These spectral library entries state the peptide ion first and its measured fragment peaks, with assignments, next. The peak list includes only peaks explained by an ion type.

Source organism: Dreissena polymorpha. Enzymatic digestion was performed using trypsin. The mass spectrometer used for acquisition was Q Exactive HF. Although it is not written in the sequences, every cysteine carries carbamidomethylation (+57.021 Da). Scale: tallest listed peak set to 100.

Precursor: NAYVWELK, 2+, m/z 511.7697
72.081	28	imm V
84.081	22	imm K-17
86.097	85	imm L/I
87.056	26	a1
129.102	45	y1-18
130.086	19	y1-17
136.076	70	imm Y
147.113	31	y1
158.092	100	a2
159.092	34	imm W
186.087	36	b2
260.197	47	y2
286.154	19	int VW
316.129	35	int WE
349.150	18	b3
371.229	20	y3-18
389.239	13	y3
415.199	15	int VWE
575.318	46	y4
578.260	13	int YVWE
674.386	28	y5
837.448	16	y6
Reliability: very strong

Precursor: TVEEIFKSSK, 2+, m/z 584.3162
84.045	16	imm E-18
84.081	36	imm K-17
86.097	34	imm L/I
102.055	10	imm E
120.081	21	imm F
129.102	77	y1-18
130.086	13	y1-17
147.113	17	y1
173.128	100	a2
201.124	30	b2
234.144	6	y2
259.092	9	int EE
276.170	11	int FK
321.175	9	y3
475.252	10	y8-18(2+)
596.341	12	y5
709.423	8	y6
838.464	8	y7
967.511	24	y8
Reliability: very strong

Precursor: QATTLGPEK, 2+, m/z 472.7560
70.066	52	imm P
74.061	37	imm T
84.045	25	imm E-18
84.081	62	imm K-17
86.097	35	imm L/I
101.071	19	a1
127.087	28	int GP-28
129.102	55	y1-18
130.086	34	y1-17
147.113	51	y1
155.081	60	int GP
172.108	24	a2
182.092	23	b2-18
183.077	13	b2-17
199.107	11	int PE-28
200.103	14	b2
227.103	15	int PE
258.145	14	y2-18
283.140	6	b3-18
284.124	26	b3-17
355.197	9	y3-18
373.209	42	y3
384.187	6	b4-18
412.222	10	y4-18
430.230	100	y4
463.750	24	prec-18(2+)
543.314	38	y5
554.293	25	b6-18
644.361	19	y6
745.411	28	y7
Reliability: very strong